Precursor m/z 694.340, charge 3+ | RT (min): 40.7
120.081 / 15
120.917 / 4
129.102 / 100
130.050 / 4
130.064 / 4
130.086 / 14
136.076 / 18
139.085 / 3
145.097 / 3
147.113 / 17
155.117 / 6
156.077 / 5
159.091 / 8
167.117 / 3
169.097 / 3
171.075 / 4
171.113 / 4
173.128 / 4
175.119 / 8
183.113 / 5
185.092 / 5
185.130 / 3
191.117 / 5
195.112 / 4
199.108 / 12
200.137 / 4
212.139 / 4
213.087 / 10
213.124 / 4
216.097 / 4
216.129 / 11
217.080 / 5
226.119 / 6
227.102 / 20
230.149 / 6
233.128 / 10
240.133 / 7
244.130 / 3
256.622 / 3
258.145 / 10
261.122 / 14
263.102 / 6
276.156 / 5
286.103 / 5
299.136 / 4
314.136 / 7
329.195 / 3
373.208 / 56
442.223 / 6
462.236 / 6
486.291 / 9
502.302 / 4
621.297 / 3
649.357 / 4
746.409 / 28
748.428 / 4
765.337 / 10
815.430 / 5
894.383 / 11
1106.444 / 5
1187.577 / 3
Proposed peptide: KAFDTSDEPDTKPYLPEK [99%]
Modified residues: none; Molecular formula: C93H141N21O33; Monoisotopic mass: 2080.0001 Da; Cleavages seen: 11 of 17; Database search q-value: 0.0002; Observed mass: 2079.998 Da
Peak annotations:
120.081 / 15 = imm. F
120.917 / 4 = unknown
129.102 / 100 = y1-18
130.050 / 4 = unknown
130.064 / 4 = unknown
130.086 / 14 = y1-17
136.076 / 18 = imm. Y
139.085 / 3 = unknown
145.097 / 3 = unknown
147.113 / 17 = y1
155.117 / 6 = unknown
156.077 / 5 = unknown
159.091 / 8 = unknown
167.117 / 3 = unknown
169.097 / 3 = unknown
171.075 / 4 = unknown
171.113 / 4 = unknown
173.128 / 4 = unknown
175.119 / 8 = unknown
183.113 / 5 = b2-17
185.092 / 5 = unknown
185.130 / 3 = unknown
191.117 / 5 = unknown
195.112 / 4 = unknown
199.108 / 12 = unknown
200.137 / 4 = b2
212.139 / 4 = unknown
213.087 / 10 = unknown
213.124 / 4 = unknown
216.097 / 4 = unknown
216.129 / 11 = unknown
217.080 / 5 = unknown
226.119 / 6 = unknown
227.102 / 20 = unknown
230.149 / 6 = unknown
233.128 / 10 = unknown
240.133 / 7 = unknown
244.130 / 3 = unknown
256.622 / 3 = unknown
258.145 / 10 = y2-18
261.122 / 14 = unknown
263.102 / 6 = unknown
276.156 / 5 = y2
286.103 / 5 = unknown
299.136 / 4 = unknown
314.136 / 7 = int PDT
329.195 / 3 = b3-18
373.208 / 56 = y3
442.223 / 6 = unknown
462.236 / 6 = b4
486.291 / 9 = y4
502.302 / 4 = int KPYL
621.297 / 3 = unknown
649.357 / 4 = y5
746.409 / 28 = y6
748.428 / 4 = unknown
765.337 / 10 = b7
815.430 / 5 = unknown
894.383 / 11 = b8
1106.444 / 5 = b10
1187.577 / 3 = unknown

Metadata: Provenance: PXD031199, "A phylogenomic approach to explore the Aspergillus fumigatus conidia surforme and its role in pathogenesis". Digestion: trypsin. Measured on Q Exactive HF.